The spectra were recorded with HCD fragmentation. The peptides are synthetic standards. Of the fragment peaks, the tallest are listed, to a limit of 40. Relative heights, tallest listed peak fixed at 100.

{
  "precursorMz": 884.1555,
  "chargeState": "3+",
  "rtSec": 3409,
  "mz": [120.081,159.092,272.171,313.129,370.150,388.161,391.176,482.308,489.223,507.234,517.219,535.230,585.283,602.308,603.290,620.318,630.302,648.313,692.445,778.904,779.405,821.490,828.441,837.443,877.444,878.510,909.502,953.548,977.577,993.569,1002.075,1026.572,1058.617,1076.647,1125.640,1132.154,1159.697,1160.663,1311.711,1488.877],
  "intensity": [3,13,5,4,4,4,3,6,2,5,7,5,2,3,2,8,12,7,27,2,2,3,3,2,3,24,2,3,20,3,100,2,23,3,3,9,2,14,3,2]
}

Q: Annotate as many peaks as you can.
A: 272.171: y2+, 482.308: y4+, 692.445: y6+, 821.490: y7+, 878.510: y8+, 977.577: y9+, 1076.647: y10+, 1488.877: y14+, 953.548: y17++, 1002.075: y18++, 1058.617: y19++, 1132.154: y20++, 1160.663: y21++, 388.161: b4+, 535.230: b5+, 648.313: b6+, 837.443: b15++, 993.569: y18-NH3++, 313.129: b3-H2O+, 370.150: b4-H2O+, 517.219: b5-H2O+, 630.302: b6-H2O+, 778.904: b14-H2O++, 828.441: b15-H2O++, 507.234: a5+, 620.318: a6+, 391.176: internal WGF, 120.081: immonium F, 159.092: immonium W, 779.405: b14-H2O++ 13C

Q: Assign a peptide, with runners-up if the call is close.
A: GSWGFLPFNRPITTVVGEPLPIPR (0.99)

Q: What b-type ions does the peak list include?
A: b4, b5, b6 and b15.

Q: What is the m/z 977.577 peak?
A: That's y9+ at m/z 977.577, in other words the last 9 residues (VGEPLPIPR), charge 1+.